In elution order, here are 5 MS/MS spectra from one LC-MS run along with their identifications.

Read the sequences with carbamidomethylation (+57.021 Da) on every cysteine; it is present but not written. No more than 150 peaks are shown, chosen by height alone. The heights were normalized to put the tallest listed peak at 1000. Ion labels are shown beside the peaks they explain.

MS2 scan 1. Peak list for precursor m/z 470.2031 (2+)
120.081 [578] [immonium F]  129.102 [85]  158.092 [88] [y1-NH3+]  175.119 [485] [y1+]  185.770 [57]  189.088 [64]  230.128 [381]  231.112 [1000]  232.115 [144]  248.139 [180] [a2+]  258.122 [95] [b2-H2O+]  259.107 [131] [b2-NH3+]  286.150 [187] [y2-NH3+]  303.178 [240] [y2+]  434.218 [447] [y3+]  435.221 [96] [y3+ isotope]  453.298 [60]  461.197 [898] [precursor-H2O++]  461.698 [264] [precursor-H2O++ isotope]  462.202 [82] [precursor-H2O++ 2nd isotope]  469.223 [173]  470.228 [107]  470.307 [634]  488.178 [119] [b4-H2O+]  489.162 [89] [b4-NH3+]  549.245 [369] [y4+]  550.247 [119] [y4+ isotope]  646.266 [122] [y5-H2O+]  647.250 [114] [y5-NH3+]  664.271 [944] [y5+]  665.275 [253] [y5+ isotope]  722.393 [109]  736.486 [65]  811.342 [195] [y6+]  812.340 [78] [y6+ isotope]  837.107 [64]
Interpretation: QFDDMQR (very strong, 99%)
Formula: C38H58N12O14S | Monoisotopic mass: 938.3916 Da | Source protein: Signal recognition particle protein (ffh, P0AGD9) | Position in protein: 419-425 | Order not shown by the fragments: none

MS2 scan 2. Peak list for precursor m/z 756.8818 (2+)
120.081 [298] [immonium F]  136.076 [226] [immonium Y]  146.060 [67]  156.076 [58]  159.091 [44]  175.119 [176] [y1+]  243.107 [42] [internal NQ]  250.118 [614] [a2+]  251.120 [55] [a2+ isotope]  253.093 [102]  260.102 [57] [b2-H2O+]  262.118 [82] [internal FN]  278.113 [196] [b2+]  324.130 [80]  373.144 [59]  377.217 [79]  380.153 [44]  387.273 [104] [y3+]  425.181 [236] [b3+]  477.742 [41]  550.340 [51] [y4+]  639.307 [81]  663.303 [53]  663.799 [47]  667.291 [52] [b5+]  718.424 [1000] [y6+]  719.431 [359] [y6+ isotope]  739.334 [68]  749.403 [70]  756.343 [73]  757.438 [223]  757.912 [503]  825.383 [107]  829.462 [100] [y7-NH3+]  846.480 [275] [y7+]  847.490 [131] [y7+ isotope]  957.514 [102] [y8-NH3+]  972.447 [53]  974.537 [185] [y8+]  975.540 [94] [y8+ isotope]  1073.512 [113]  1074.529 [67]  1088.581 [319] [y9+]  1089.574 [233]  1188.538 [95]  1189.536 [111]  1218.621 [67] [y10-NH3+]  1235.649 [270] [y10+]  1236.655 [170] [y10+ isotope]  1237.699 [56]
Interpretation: NYFNQQPAYVLR (very strong, 99%)
Formula: C70H101N19O19 | Monoisotopic mass: 1511.7521 Da | Source protein: Uncharacterized lipoprotein YceB (yceB, P0AB26) | Position in protein: 145-156 | Order not shown by the fragments: N1-Y2, P7-A8, V10-L11

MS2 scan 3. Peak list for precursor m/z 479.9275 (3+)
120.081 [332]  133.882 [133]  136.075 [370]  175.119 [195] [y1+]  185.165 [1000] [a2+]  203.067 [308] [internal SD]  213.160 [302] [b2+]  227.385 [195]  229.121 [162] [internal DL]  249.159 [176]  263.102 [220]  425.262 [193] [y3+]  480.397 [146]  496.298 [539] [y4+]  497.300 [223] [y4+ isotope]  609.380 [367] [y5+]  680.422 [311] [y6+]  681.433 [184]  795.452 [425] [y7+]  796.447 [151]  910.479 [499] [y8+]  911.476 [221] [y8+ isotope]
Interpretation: IVSDLDDAIAHIR (very strong, 99%)
Formula: C62H104N18O21 | Monoisotopic mass: 1436.7623 Da | Source protein: Gamma-glutamyl phosphate reductase (proA, Q8X7N4) | Position in protein: 322-334 | Order not shown by the fragments: I1-V2, S3-L5, H11-I12

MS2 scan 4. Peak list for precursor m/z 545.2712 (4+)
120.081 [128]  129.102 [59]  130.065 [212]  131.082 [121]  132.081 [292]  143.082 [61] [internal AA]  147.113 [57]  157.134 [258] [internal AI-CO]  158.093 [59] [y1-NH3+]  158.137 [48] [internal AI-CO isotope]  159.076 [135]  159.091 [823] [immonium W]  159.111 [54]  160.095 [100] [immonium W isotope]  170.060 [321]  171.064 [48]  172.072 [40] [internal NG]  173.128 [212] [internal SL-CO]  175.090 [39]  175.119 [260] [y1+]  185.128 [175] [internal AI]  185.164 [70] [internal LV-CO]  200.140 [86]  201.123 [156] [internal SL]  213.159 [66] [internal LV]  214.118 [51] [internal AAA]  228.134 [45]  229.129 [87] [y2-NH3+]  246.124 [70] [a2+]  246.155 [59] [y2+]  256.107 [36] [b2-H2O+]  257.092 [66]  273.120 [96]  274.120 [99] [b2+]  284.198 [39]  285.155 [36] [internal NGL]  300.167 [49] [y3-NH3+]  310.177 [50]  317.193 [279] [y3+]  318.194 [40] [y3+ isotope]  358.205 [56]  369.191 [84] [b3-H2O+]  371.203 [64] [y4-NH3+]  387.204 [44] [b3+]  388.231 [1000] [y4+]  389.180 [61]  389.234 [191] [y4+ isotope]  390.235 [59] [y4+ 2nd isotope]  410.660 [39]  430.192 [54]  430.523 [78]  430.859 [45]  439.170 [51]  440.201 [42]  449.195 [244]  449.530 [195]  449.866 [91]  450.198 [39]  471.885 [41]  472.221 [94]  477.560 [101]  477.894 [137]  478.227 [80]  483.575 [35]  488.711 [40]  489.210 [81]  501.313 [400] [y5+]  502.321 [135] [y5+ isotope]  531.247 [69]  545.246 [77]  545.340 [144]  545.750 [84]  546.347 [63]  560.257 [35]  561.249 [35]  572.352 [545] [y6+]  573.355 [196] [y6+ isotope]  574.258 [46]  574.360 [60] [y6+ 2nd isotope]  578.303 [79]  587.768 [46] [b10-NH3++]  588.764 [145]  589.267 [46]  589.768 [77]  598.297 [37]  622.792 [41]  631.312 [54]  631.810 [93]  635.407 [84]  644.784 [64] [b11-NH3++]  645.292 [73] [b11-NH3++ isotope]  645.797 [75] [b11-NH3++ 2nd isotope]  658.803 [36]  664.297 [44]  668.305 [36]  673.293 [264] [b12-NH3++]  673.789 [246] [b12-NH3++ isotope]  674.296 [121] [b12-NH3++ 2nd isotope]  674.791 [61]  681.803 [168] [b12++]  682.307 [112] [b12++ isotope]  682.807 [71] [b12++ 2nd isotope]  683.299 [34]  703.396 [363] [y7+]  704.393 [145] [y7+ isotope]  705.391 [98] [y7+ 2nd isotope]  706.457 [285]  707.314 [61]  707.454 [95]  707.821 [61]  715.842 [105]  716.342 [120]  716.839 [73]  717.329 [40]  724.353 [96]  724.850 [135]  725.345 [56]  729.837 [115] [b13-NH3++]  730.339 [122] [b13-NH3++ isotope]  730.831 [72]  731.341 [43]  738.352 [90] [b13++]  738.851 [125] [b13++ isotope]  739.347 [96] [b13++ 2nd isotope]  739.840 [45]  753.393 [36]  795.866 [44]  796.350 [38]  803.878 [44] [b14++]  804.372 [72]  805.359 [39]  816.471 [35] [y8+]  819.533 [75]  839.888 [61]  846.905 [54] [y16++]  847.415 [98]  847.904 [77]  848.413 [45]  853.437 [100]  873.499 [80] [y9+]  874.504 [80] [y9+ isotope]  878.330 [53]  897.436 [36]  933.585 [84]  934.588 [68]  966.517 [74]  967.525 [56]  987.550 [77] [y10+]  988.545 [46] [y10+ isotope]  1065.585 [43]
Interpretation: WSLVGEHNMHNGLMAIAAAR (very strong, 99%)
Formula: C94H148N30O26S2 | Monoisotopic mass: 2177.0622 Da | Source protein: UDP-N-acetylmuramate--L-alanyl-gamma-D-glutamyl-meso-2,6-diaminoheptandioate ligase (mpl, P37773) | Position in protein: 273-292 | Order not shown by the fragments: W1-S2, G5-H10

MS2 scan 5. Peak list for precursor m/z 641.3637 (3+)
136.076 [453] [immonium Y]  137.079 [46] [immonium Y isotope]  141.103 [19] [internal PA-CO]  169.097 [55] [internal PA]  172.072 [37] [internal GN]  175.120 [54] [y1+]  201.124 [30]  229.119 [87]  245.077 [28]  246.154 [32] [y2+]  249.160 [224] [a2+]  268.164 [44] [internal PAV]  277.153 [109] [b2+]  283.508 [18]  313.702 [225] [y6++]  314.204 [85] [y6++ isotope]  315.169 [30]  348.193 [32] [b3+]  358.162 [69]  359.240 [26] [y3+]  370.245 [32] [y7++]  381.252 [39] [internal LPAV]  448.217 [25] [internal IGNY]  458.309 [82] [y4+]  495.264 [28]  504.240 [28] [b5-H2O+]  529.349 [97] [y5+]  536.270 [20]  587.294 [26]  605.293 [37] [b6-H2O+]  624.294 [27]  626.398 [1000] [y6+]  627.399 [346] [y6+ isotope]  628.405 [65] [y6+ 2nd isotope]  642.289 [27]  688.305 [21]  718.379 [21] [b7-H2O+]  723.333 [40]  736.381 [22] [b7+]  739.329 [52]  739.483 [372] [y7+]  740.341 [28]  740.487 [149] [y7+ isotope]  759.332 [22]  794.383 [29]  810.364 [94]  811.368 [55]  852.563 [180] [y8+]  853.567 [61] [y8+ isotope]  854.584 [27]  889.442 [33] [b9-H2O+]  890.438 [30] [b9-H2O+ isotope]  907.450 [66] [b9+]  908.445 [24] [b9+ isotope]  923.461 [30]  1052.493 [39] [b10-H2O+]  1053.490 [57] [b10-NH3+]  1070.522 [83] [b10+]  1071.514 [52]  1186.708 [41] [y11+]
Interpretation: IYASSTIGNYILPAVIAR (very strong, 99%)
Formula: C89H144N22O25 | Monoisotopic mass: 1921.0673 Da | Source protein: Uncharacterized HTH-type transcriptional regulator YeiE (yeiE, P0ACR6) | Position in protein: 93-110 | Order not shown by the fragments: I1-Y2, S4-I7, G8-N9

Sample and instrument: Species listed for the study: Escherichia coli and Saccharomyces cerevisiae. Conditions of this sample: material: recombinant Trx-Pol32 RBM (aa 248-264) fusion protein expressed in E. coli; treatment: in vitro kinase reaction with TAP-tagged Rim11. The digestion used trypsin. Setup: Orbitrap Exploris 480, HCD.